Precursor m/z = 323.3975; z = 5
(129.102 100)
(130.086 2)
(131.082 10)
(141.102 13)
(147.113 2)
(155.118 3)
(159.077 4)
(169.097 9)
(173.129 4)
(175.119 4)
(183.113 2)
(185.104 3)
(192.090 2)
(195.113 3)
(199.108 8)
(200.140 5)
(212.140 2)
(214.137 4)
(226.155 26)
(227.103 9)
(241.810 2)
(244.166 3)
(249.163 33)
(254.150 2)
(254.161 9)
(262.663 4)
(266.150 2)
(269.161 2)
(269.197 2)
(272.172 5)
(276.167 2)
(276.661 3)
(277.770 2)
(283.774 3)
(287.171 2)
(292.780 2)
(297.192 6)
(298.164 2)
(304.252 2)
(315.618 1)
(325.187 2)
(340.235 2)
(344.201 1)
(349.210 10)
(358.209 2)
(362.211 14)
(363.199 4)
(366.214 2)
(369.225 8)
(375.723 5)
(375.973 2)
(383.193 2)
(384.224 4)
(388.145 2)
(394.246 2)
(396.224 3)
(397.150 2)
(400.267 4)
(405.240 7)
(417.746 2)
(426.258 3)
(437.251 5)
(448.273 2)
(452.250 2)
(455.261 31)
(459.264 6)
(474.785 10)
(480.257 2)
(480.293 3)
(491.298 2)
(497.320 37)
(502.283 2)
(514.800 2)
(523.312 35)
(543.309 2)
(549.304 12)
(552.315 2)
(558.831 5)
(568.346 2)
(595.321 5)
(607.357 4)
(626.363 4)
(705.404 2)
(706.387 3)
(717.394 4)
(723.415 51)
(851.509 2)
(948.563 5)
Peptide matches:
1. LSAKPAPPKPEPRPK - 0.55
2. LSAKPAPPKPEPKPR - 0.45
More than one sequence is compatible with the scan.
Assigned peaks (first sequence):
129.102 y1-H2O
130.086 y1-NH3
131.082 internal-SA-CO
141.102 internal-PA-CO
147.113 y1
159.077 internal-SA
169.097 internal-PA
173.129 a2
183.113 b2-H2O
195.113 internal-PP
199.108 internal-PE-CO
200.140 internal-AK
226.155 y2-H2O
227.103 internal-PE
241.810 y6+++
244.166 y2
249.163 y4++
254.150 b3-H2O
254.161 internal-PR
266.150 internal-PAP
269.161 internal-SAK-H2O
287.171 internal-SAK
297.192 internal-AKP
349.210 y9+++
362.211 y6++
384.224 internal-SAKP
394.246 internal-KPAP
400.267 y3
405.240 b12+++
417.746 y7-NH3++
426.258 y7++
452.250 internal-PKPE
474.785 y8++
480.257 internal-PEPR
480.293 y4-NH3
491.298 internal-PAPPK
497.320 y4
514.800 y9-NH3++
523.312 y9++
549.304 internal-PPKPE
568.346 b6
607.357 b12++
626.363 y5
705.404 y6-H2O
706.387 y6-NH3
723.415 y6
851.509 y7
948.563 y8

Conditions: The sample comes from Homo sapiens. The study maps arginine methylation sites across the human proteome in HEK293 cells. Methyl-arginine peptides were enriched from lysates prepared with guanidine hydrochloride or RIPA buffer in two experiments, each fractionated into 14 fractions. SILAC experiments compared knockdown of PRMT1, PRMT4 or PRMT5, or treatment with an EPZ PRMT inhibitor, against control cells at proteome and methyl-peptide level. Sample conditions: strain: HEK293; material: cells; fraction: 03. The digesting enzyme was trypsin. Fragmentation type: HCD.